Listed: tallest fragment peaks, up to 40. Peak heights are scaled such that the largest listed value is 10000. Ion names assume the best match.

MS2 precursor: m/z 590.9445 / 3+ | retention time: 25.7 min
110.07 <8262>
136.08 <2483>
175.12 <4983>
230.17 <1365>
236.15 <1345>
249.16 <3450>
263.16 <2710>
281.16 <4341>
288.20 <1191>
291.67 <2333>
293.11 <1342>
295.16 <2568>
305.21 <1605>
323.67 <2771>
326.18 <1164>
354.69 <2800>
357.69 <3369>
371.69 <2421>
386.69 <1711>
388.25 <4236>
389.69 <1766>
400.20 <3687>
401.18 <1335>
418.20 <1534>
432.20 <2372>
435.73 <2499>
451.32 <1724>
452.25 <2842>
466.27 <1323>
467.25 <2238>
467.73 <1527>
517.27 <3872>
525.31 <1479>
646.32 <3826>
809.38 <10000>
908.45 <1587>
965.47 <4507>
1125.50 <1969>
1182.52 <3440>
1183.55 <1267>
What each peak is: y1 +R at 175.12, y3 +NE at 418.20, y4 +V at 517.27, y5 +E at 646.32, y6 +Y at 809.38, y7 +V at 908.45, y8 +G at 965.47, y10 +GC[Carbamidomethyl] at 1182.52, b1 +[TMTpro]-M[Oxidation] at 452.25, b2 2+ +H at 295.16, b3 2+ +G at 323.67, b5 2+ +C[Carbamidomethyl]G at 432.20, y3-H2O at 400.20, y3-NH3 at 401.18, b2-CH4SO at 525.31, int. YE at 293.11, immonium H at 110.07, immonium Y at 136.08, intact tag at 305.21
Hits:
#1 [TMTpro]-M[Oxidation]HGC[Carbamidomethyl]GVYEVNER | 0.99
Modifications: a TMTpro tag on the N-terminus, oxidation on M1 and carbamidomethylation on C4 | Formula: C67[13C]7H116N20[15N]2O24S2 | Precursor mass error: -1.9 ppm | Matched intensity: 58% | Bonds covered: 10 of 11 | Residues whose order the peaks leave open: N10-E11

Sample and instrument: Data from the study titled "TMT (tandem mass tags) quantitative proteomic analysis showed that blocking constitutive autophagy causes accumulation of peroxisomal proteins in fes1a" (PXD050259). The sample under study is from Arabidopsis thaliana. Proteins were digested with trypsin. Fragment spectra were generated by HCD and measured on Q Exactive HF.